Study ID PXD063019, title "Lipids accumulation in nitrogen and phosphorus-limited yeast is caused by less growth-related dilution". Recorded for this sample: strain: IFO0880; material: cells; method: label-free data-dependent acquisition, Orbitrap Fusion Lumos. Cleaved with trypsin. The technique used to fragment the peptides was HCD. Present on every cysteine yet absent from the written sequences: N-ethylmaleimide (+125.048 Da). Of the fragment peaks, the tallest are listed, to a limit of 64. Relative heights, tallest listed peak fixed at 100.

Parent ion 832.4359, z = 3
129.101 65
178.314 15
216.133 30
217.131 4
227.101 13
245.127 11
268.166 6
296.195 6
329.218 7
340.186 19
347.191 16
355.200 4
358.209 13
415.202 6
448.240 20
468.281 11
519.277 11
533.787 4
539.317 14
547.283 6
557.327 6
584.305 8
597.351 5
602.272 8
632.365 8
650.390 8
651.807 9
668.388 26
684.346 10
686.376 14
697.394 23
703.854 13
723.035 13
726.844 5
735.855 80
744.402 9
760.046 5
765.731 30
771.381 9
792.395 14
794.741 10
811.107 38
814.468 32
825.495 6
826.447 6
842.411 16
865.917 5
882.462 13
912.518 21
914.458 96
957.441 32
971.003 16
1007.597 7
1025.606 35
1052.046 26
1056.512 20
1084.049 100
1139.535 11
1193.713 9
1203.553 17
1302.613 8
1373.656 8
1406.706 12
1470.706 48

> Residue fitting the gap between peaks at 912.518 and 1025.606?
The spacing of 113.088 matches leucine or isoleucine (L/I), whose residue mass is 113.084.

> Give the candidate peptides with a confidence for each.
* ISKPELPFLPAVM[Oxidation]VDASHANSQK - confident

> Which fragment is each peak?
547.283 -> y5, 684.346 -> y6, 771.381 -> y7, 842.411 -> y8, 957.441 -> y9, 1056.512 -> y10, 1203.553 -> y11, 602.272 -> y11^2, 1302.613 -> y12, 651.807 -> y12^2, 1373.656 -> y13, 1470.706 -> y14, 735.855 -> y14^2, 792.395 -> y15^2, 865.917 -> y16^2, 914.458 -> y17^2, 971.003 -> y18^2, 1084.049 -> y20^2, 723.035 -> y20^3, 765.731 -> y21^3, 794.741 -> y22^3, 329.218 -> b3, 668.388 -> b6, 912.518 -> b8, 1025.606 -> b9, 1193.713 -> b11, 597.351 -> b11^2, 129.101 -> y1-H2O, 1406.706 -> y14-CH4SO, 703.854 -> y14-CH4SO^2, 726.844 -> y14-H2O^2, 882.462 -> y17-CH4SO^2, 1052.046 -> y20-CH4SO^2, 650.390 -> b6-H2O, 1007.597 -> b9-H2O, 811.107 -> precursor-CH4SO^3, 826.447 -> precursor-H2O^3, 216.133 -> SK internal, 227.101 -> PE internal, 245.127 -> PF internal, 268.166 -> PAV internal, 340.186 -> PEL internal, 355.200 -> KPE internal, 415.202 -> PAVM[Oxidation] internal, 468.281 -> KPEL internal, 584.305 -> PELPF internal, 697.394 -> PELPFL internal